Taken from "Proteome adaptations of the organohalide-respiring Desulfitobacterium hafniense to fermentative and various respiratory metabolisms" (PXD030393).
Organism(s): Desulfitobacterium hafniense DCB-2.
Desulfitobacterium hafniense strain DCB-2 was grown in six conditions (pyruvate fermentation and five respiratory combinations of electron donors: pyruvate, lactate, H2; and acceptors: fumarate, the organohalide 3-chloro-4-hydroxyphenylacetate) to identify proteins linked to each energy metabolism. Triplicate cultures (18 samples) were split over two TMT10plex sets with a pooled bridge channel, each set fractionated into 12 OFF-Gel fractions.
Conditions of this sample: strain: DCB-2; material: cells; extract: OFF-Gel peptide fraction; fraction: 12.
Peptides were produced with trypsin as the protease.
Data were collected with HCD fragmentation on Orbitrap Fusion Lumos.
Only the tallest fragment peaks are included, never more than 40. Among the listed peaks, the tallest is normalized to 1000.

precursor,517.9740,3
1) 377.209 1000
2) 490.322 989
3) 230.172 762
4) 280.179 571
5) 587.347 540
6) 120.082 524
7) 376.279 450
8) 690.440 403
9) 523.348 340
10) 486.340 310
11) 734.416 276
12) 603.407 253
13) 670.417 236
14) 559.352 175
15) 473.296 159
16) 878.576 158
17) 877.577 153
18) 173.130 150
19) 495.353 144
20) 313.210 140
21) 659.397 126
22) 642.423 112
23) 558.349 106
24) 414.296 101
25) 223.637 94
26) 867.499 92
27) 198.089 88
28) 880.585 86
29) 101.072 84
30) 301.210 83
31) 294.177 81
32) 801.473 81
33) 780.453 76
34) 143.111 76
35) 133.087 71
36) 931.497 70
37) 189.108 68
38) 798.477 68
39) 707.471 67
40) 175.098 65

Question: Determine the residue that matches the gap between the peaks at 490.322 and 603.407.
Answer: Subtraction gives 113.085, which matches the residue mass of leucine or isoleucine (L/I) (113.084).

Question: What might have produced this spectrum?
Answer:
1) (tmt)-M(ox)PLFQSLNK(tmt) (confidence 99%)

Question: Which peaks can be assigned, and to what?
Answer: immonium Q 101.072; immonium F 120.082; cleaved tag 230.172; y1 376.279; b1 377.209; y2-NH3 473.296; y2 490.322; b3-CH4SO 523.348; a3 559.352; b3 587.347; y3 603.407; b4-CH4SO 670.417; y4 690.440; b4 734.416; b5-CH4SO 798.477; y5-NH3 801.473; b6-H2O 931.497

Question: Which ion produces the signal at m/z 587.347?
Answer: The annotation at m/z 587.347 is b3, which stands for the first 3 residues (MPL), charge 1+.

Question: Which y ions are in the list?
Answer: y1, y2, y3 and y4.

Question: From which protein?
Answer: Methyltransferase FkbM family (Dhaf_4174, B8FTU0), residues 109 to 117.